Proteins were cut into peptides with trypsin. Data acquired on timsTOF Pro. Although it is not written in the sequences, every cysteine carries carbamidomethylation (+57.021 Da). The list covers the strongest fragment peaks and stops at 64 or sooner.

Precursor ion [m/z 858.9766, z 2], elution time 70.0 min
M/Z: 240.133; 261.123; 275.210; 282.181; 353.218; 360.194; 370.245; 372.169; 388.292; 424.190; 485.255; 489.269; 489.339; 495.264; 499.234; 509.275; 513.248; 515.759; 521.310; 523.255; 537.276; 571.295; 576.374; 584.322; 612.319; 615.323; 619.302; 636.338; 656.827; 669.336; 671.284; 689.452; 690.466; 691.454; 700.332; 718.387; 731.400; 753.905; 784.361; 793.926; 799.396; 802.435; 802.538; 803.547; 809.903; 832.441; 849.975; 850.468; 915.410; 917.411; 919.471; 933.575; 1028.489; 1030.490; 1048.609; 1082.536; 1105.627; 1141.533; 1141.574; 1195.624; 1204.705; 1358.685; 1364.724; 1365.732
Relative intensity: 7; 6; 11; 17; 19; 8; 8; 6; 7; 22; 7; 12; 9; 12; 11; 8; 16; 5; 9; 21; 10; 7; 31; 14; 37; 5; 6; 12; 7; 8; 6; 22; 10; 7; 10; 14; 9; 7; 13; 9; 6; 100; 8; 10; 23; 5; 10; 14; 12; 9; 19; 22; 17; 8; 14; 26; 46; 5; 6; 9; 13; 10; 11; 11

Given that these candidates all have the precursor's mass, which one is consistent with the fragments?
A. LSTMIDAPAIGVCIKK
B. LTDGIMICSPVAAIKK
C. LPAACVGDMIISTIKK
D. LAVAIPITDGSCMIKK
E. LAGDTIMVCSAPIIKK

Selected: C, LPAACVGDMIISTIKK.

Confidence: almost certain
Annotation:
275.21  y2
388.29  y3
489.34  y4
576.37  y5
689.45  y6
802.54  y7
933.58  y8
1048.61  y9
1105.63  y10
1204.71  y11
1364.72  y12
718.39  y13^2
753.91  y14^2
802.44  y15^2
282.18  b3
353.22  b4
513.25  b5
612.32  b6
669.34  b7
784.36  b8
915.41  b9
1028.49  b10
1141.57  b11
793.93  y15-17^2
485.26  a5
584.32  a6
849.98  p-18^2
850.47  p-17^2
240.13  int PAA
499.23  int PAACV
1365.73  y12 iso1